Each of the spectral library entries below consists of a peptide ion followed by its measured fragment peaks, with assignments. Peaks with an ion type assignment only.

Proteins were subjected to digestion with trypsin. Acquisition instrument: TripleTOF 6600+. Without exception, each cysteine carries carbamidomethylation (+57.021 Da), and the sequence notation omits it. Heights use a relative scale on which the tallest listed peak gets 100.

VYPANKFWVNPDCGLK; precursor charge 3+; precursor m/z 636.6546
136.076 ... 36 <imm Y>
235.142 ... 55 <a2>
263.141 ... 15 <b2>
689.323 ... 36 <y6>
739.367 ... 13 <y12(2+)>
803.372 ... 32 <y7>
902.427 ... 10 <y8>
904.939 ... 6 <y15(2+)>
1088.522 ... 16 <y9>
1235.569 ... 16 <y10>
1477.755 ... 3 <y12>
1645.818 ... 100 <y14>
Estimated confidence: 99%

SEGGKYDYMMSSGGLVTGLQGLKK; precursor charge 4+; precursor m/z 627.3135
104.053 ... 43 <imm M>
136.075 ... 29 <imm Y>
147.115 ... 11 <y1>
175.071 ... 7 <SS internal>
189.089 ... 20 <a2>
217.081 ... 32 <b2>
445.316 ... 11 <y4>
738.419 ... 50 <y15(2+)>
803.931 ... 22 <y16(2+)>
844.528 ... 61 <y8>
900.368 ... 100 <b8>
943.595 ... 25 <y9>
1013.401 ... 14 <b9-H2O>
1024.511 ... 11 <y19(2+)>
1031.409 ... 57 <b9>
1056.687 ... 7 <y10>
1162.464 ... 7 <b10>
1170.732 ... 29 <y12>
1257.752 ... 43 <y13>
1344.779 ... 64 <y14>
Estimated confidence: 99%